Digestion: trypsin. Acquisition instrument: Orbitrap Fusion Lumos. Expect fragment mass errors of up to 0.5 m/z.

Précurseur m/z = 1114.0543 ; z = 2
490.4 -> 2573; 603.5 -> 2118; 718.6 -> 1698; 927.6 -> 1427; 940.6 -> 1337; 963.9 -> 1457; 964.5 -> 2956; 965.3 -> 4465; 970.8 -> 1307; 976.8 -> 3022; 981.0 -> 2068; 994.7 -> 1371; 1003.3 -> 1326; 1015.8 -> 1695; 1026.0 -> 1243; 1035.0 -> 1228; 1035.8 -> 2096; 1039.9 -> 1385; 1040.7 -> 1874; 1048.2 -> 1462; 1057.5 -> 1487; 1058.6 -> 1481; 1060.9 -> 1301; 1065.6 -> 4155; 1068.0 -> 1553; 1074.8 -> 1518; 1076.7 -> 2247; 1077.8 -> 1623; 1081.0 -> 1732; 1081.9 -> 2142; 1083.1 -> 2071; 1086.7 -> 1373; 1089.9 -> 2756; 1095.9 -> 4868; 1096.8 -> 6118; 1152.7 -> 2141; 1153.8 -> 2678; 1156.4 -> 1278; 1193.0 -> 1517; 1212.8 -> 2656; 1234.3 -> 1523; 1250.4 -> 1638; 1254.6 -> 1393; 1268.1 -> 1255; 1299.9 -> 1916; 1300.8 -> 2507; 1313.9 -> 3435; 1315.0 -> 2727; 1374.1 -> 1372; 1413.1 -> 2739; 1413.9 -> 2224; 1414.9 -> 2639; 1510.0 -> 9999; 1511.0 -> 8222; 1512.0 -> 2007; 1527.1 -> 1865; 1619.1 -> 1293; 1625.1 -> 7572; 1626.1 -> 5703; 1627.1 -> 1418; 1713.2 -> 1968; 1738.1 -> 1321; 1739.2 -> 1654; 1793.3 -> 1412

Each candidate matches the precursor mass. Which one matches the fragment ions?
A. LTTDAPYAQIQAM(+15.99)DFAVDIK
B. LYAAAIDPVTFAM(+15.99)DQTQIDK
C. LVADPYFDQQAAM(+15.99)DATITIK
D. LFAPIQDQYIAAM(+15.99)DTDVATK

B, peptide LYAAAIDPVTFAM(+15.99)DQTQIDK.

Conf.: 0.99
Ion assignments: 490.4 (b5), 603.5 (b6), 718.6 (b7), 994.7 (y8), 1015.8 (b10), 1065.6 (y9), 1212.8 (y10), 1313.9 (y11), 1315.0 (y11+i), 1413.1 (y12), 1510.0 (y13), 1511.0 (y13+i), 1625.1 (y14), 1626.1 (y14+i), 1738.1 (y15), 1739.2 (y15+i)